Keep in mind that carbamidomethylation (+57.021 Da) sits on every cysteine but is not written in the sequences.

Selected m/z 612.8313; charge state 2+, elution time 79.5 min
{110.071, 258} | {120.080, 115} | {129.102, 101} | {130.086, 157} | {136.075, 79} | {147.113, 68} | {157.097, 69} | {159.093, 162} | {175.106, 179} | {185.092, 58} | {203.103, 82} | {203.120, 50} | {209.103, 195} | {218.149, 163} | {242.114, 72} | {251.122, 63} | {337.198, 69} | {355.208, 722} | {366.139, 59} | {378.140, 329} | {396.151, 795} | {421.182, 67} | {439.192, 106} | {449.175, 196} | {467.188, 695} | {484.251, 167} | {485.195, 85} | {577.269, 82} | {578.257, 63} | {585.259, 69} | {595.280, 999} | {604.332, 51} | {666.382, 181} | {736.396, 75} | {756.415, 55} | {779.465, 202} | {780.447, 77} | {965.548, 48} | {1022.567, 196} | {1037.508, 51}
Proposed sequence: TTGWLAYTLAK - 0.99
Mods: none
Bond coverage: 6 of 10
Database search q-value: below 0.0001
Neutral mass: 1223.648 Da
Order not shown by the fragments: A6-L9
Fragment matches:
m/z 129.102: y1-H2O
m/z 130.086: y1-NH3
m/z 136.075: immonium Y
m/z 147.113: y1
m/z 159.093: immonium W
m/z 175.106: a2
m/z 185.092: b2-H2O
m/z 203.103: b2
m/z 218.149: y2
m/z 242.114: b3-H2O
m/z 666.382: y6
m/z 779.465: y7
m/z 965.548: y8
m/z 1022.567: y9

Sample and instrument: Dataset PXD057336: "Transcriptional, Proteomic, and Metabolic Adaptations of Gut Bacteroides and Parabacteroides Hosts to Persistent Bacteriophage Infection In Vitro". Proteins were proteolysed with trypsin. Spectra from Orbitrap Exploris 480, fragmentation method HCD.